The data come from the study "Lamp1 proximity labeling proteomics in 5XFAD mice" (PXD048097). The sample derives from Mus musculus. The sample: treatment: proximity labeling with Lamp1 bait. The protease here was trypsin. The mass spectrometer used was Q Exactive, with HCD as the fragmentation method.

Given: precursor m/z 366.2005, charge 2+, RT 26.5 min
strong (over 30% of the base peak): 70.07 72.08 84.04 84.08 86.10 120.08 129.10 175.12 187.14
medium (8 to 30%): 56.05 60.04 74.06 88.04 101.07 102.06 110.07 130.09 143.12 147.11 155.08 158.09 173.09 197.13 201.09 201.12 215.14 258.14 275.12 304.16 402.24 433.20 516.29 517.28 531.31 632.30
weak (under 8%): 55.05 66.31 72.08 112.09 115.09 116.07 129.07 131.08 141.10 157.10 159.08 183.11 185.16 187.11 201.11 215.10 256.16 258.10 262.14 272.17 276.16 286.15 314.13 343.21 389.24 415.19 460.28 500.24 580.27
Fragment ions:
y1 147.11
y3 389.24
y4 460.28
y5 531.31
b2 201.09
y1-H2O 129.10
y1-NH3 130.09
y2-H2O 258.14
a2 173.09
E-H2O immonium 84.04
K-NH3 immonium 84.08
L/I immonium 86.10
E immonium 102.06
Proposed peptide: AEAALEK (prob. 0.95)
PTMs: none
Monoisotopic mass: 730.3861 Da
Precursor error: +0.4 ppm
Bonds covered: 4 of 6
Organism: Mus musculus
Order taken from the database: A1-E2, L5-E6